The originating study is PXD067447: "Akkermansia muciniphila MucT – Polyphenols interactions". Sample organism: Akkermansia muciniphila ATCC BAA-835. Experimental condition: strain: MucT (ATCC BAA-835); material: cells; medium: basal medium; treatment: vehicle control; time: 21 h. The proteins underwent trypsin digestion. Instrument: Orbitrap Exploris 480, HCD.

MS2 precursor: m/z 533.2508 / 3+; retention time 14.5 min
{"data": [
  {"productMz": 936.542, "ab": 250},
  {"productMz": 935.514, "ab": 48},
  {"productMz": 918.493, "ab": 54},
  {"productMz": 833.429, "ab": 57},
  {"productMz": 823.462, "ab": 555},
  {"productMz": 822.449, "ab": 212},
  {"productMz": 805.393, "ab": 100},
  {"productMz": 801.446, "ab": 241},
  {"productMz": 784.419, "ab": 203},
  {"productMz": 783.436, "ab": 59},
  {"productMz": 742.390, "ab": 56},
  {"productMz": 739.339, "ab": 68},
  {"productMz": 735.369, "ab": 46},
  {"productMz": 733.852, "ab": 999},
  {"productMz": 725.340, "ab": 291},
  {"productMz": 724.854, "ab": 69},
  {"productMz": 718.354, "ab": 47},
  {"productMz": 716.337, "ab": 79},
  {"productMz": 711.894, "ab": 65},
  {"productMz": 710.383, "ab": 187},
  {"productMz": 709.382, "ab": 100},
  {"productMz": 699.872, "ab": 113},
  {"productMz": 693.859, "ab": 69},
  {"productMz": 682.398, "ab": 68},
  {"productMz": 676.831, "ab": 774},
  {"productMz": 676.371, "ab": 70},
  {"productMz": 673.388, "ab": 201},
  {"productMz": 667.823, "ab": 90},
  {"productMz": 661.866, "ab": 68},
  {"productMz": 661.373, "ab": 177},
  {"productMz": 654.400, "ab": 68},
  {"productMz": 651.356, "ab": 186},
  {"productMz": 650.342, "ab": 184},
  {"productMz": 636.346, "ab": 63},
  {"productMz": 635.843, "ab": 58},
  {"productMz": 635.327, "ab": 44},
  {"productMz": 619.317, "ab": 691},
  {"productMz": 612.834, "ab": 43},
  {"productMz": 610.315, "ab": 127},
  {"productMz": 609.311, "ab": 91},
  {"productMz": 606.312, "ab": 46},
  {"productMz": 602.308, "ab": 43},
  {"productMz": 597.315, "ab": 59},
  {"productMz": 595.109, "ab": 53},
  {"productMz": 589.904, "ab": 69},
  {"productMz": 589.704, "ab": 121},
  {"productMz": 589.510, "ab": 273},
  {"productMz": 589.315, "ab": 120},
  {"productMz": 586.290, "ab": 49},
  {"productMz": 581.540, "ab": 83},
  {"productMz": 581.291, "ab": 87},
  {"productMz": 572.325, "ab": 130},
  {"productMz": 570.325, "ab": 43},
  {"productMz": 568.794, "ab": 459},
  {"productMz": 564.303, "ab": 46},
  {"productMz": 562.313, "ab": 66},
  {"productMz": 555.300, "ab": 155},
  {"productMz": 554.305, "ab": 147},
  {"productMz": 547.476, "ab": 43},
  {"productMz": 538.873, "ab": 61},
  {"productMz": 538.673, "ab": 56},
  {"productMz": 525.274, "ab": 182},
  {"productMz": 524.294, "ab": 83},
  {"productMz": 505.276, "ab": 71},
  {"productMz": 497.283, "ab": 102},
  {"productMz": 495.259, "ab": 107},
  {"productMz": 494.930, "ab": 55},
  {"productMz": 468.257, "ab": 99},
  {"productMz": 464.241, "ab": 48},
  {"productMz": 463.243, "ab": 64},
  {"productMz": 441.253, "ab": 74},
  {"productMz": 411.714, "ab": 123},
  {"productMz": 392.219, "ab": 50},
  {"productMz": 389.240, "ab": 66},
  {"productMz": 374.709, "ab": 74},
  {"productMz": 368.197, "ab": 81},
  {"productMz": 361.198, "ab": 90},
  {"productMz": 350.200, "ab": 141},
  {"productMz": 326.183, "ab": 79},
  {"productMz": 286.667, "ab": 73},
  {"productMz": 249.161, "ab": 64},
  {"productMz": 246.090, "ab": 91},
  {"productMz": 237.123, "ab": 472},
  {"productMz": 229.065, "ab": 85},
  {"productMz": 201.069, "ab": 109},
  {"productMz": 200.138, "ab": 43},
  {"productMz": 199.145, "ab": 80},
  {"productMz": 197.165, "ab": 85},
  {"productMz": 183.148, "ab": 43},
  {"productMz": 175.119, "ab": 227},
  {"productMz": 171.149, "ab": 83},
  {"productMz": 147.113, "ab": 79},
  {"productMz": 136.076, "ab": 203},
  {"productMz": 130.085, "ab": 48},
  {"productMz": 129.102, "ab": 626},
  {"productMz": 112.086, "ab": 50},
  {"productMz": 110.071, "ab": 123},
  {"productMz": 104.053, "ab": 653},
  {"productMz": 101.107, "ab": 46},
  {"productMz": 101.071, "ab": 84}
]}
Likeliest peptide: MNDTSNLSYPGSRR
Estimated confidence: 99%
Modifications: none
Error: -0.6 ppm
Labelled peaks:
imm M 104.05
imm R-NH3 112.09
imm Y 136.08
y1+ 175.12
b2-NH3+ 229.07
b2+ 246.09
y5++ 286.67
y6++ 368.20
y7++ 411.71
y8++ 468.26
y9++ 525.27
y5-NH3+ 555.30
y10++ 568.79
y5+ 572.33
y11-H2O++ 610.32
y11++ 619.32
y12-H2O++ 667.82
y12++ 676.83
y13-H2O++ 724.85
y13-NH3++ 725.34
y13++ 733.85
y7-NH3+ 805.39